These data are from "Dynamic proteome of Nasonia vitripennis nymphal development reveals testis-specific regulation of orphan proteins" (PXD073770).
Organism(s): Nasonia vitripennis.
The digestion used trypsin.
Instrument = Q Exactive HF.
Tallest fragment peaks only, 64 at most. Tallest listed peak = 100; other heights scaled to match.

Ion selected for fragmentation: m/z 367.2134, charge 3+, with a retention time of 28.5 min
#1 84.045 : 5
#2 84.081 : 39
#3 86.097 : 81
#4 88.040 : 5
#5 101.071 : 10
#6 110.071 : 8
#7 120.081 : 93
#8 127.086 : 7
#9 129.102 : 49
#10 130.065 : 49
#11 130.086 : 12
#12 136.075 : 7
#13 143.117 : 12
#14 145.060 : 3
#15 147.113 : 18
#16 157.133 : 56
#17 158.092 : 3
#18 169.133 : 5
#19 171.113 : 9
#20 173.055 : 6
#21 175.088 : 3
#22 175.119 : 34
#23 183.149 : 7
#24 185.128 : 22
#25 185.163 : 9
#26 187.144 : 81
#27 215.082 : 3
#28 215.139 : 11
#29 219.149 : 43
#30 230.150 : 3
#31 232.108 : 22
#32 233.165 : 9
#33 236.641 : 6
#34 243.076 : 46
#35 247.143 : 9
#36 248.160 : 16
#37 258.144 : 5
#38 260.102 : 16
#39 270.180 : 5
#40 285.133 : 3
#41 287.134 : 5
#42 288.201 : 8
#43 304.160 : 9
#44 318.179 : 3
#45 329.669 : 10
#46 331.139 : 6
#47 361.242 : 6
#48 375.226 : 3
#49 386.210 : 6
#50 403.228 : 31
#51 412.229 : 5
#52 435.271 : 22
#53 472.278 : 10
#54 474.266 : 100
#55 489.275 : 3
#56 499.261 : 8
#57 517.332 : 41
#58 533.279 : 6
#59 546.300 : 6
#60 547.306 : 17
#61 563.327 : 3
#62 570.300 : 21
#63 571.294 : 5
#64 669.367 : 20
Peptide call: FVALVASHQK 99%
Modified residues: none; Bonds covered: 7 of 9; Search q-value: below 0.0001; Source protein: Adenylosuccinate synthetase (100116750, A0A7M7G2D9); Location: 196-205; Measured neutral mass: 1098.618 Da; Order not fixed by the main ion series: F1-V2, H8-Q9
Interpreted peaks: {"147.113": "y1", "412.229": "y3", "499.261": "y4", "570.300": "y5", "669.367": "y6", "247.143": "b2", "318.179": "b3", "129.102": "y1-H2O", "130.086": "y1-NH3", "258.144": "y2-NH3", "219.149": "a2", "84.045": "Imm-Q-NH3", "84.081": "Imm-K-NH3", "86.097": "Imm-L/I", "101.071": "Imm-Q", "110.071": "Imm-H", "120.081": "Imm-F"}